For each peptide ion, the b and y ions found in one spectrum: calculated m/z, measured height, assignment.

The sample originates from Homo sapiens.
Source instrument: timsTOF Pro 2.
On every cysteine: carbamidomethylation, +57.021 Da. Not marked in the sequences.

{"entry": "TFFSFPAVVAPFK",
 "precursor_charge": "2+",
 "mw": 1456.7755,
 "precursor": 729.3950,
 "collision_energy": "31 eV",
 "m_z": [391.234,396.192,462.271,483.224,561.340,630.292,727.345,828.498,975.566,996.519,1062.598,1209.667],
 "relInt": [69,61,69,33,100,38,30,100,37,32,27,25],
 "ann": ["y3","b3","y4","b4","y5","b5","b6","y8","y9","b9","y10","y11"]}

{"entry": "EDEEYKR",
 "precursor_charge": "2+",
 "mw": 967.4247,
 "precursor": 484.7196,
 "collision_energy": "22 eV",
 "m_z": [303.214,466.277,503.162,595.320,724.362,839.389],
 "relInt": [71,62,78,100,96,45],
 "ann": ["y2","y3","b4","y4","y5","y6"]}

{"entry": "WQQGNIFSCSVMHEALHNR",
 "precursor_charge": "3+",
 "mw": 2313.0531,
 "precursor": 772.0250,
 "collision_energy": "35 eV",
 "m_z": [315.145,500.225,610.342,739.385,794.361,852.867,876.443,936.436,1000.465,1007.484,1106.552,1193.584],
 "relInt": [59,64,22,49,87,55,57,99,63,100,39,80],
 "ann": ["b2","b4","y5","y6","y13 2+","b14 2+","y7","y16 2+","y17 2+","y8","y9","y10"]}

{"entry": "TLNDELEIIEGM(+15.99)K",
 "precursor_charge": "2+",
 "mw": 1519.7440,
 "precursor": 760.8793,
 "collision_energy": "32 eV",
 "m_z": [351.170,480.212,573.251,593.296,686.336,706.380,815.378,835.423,928.462,948.507,1077.550,1170.589,1192.577,1306.620],
 "relInt": [97,67,94,75,72,61,70,100,41,75,94,26,15,17],
 "ann": ["y3","y4","b5","y5","b6","y6","b7","y7","b8","y8","y9","b10","y10","y11"]}

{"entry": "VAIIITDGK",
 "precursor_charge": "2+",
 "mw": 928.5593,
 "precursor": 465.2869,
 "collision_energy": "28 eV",
 "m_z": [284.197,319.161,420.209,533.293,646.377,759.461,830.498],
 "relInt": [46,70,32,56,100,55,13],
 "ann": ["b3","y3","y4","y5","y6","y7","y8"]}

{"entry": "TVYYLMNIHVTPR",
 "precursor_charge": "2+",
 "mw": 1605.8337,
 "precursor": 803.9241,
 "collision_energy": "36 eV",
 "m_z": [201.123,272.172,364.187,373.219,472.288,527.250,609.347,640.334,722.431,771.375,836.474,885.417,967.514,998.502,1080.598,1135.560,1234.629,1243.662,1335.677,1406.725],
 "relInt": [72,53,77,94,67,100,59,69,63,60,48,31,60,44,87,51,39,53,58,22],
 "ann": ["b2","y2","b3","y3","y4","b4","y5","b5","y6","b6","y7","b7","y8","b8","y9","b9","b10","y10","b11","y11"]}

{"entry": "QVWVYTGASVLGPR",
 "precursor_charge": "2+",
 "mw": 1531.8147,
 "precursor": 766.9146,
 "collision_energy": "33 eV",
 "m_z": [228.134,414.214,513.282,628.378,676.345,699.415,756.436,777.393,857.484,905.452,1020.547,1119.616,1305.695],
 "relInt": [51,77,43,50,61,52,58,69,100,44,74,52,58],
 "ann": ["b2","b3","b4","y6","b5","y7","y8","b6","y9","b8","y10","y11","y12"]}

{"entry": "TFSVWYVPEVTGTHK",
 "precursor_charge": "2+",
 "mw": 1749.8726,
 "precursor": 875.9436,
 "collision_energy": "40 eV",
 "m_z": [284.172,336.155,435.224,442.241,543.289,621.303,642.357,771.400,784.366,868.452,883.435,967.521,1130.584,1316.663,1502.764],
 "relInt": [24,39,40,36,36,52,52,22,65,100,51,61,82,29,38],
 "ann": ["y2","b3","b4","y4","y5","b5","y6","y7","b6","y8","b7","y9","y10","y11","y13"]}

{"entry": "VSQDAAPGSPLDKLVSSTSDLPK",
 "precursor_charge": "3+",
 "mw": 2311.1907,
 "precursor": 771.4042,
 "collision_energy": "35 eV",
 "m_z": [430.193,501.230,559.309,572.267,587.838,645.351,660.356,690.362,726.342,747.388,750.419,813.374,822.446,834.420,870.973,906.491,933.489,942.010,999.523,1063.552,1107.068],
 "relInt": [50,48,39,26,59,42,30,51,25,27,49,46,40,44,100,53,5,30,46,40,30],
 "ann": ["b4","b5","y5","b6","y11 2+","y12 2+","y6","b14 2+","b8","y7","y14 2+","b9","y16 2+","y8","y17 2+","y18 2+","y9","y19 2+","y20 2+","y21 2+","y22 2+"]}

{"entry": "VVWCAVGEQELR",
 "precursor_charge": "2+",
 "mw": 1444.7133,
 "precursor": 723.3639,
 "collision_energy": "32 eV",
 "m_z": [417.246,545.254,545.304,616.291,674.347,715.360,731.368,772.381,830.437,901.424,901.474,1061.504,1247.584,1346.652],
 "relInt": [39,35,27,27,27,29,100,44,37,22,40,17,14,15],
 "ann": ["y3","b4","y4","b5","y5","b6","y6","b7","y7","b8","y8","y9","y10","y11"]}

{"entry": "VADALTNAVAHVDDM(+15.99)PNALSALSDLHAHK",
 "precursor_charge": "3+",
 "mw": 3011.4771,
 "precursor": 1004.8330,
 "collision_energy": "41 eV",
 "m_z": [357.177,470.261,720.379,756.389,807.411,810.912,911.425,920.495,991.532,1078.564,1079.521,1191.648,1272.119,1328.661,1539.711],
 "relInt": [85,48,53,62,36,61,50,100,74,32,38,6,67,28,31],
 "ann": ["b4","b5","y6","b8","y7","y15 2+","b18 2+","y8","y9","y10","y20 2+","y11","y24 2+","y25 2+","b15"]}